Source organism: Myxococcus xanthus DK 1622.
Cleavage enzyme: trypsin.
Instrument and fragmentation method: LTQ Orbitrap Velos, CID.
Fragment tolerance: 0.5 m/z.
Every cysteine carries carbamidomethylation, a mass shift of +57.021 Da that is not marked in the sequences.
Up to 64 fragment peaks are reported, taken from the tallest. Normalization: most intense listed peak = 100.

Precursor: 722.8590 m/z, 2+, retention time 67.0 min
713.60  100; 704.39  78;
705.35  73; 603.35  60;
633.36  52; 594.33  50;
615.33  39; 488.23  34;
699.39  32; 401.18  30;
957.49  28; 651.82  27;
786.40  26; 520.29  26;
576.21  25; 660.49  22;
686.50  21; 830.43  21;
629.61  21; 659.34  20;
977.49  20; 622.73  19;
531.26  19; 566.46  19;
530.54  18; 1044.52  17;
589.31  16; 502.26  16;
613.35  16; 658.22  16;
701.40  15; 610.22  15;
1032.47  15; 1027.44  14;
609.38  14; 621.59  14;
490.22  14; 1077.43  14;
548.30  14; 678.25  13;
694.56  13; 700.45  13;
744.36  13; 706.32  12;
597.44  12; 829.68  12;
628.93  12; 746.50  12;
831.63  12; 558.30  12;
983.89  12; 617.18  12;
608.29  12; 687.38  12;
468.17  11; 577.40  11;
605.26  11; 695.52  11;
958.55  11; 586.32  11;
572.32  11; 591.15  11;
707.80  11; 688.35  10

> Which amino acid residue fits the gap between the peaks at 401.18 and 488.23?
The gap amounts to 87.05; the matching residue is serine (S) at residue mass 87.03.

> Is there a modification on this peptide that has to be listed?
None.

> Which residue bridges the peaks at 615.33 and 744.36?
With a residue mass of 129.04, glutamate (E) matches the gap of 129.03.

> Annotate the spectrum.
401.18 y3; 468.17 b5; 488.23 y4; 594.33 y10++; 615.33 b6; 651.82 y11++; 701.40 y6; 713.60 p-H2O++; 744.36 b7; 830.43 y7; 831.63 y7 13C; 957.49 b9; 958.55 b9 13C; 977.49 y8; 1027.44 b10-NH3; 1044.52 b10

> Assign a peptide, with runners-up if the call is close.
AADPLFENVSPER (prob. 99%)

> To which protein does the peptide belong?
Co-chaperone DjlA N-terminal domain-containing protein (MXAN_5979, Q1CZQ9), residues 182 to 194.

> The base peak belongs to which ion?
The annotation at m/z 713.60 is p-H2O++, which stands for the whole peptide after loss of water.